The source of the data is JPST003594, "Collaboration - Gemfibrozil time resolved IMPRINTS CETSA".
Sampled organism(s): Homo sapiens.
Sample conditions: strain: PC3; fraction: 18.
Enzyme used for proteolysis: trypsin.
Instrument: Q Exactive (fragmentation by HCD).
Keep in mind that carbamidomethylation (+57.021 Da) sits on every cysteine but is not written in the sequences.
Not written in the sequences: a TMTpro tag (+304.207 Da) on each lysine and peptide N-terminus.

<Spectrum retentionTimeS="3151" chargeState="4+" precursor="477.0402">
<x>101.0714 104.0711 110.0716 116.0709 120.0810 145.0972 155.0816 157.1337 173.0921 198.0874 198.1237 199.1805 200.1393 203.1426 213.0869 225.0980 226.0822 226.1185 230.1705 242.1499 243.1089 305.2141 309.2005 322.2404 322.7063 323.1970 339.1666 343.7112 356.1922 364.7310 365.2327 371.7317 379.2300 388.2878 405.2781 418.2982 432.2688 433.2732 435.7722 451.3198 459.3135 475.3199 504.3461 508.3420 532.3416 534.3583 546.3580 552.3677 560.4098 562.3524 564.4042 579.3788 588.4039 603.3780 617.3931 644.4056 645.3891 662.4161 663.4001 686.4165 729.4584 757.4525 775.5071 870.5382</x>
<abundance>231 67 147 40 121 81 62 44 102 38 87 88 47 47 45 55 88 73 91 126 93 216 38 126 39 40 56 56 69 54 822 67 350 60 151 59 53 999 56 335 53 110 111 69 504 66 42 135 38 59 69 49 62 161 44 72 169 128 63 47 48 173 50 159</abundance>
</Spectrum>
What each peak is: 101.0714 -> immonium Q, 226.1185 -> AT[Dehydrated]A internal, 305.2141 -> cleaved tag, 356.1922 -> LQN internal, 405.2781 -> a1, 433.2732 -> b1, 451.3198 -> y1, 504.3461 -> a2, 532.3416 -> b2, 534.3583 -> y2-H2O, 552.3677 -> y2, 603.3780 -> b3, 662.4161 -> y3-H2O, 663.4001 -> y3-NH3, 686.4165 -> b4, 729.4584 -> a5, 757.4525 -> b5, 775.5071 -> y4-H2O, 870.5382 -> b6
Proposed peptide: QVAT[Dehydrated]ALQNLQTK (confidence 90%)
Mods: dehydration on T4; Molecular formula: C72[13C]14H147N19[15N]4O24; Precursor error: -1.2 ppm; Protein's organism: Homo sapiens; Order taken from the database: Q7-Q10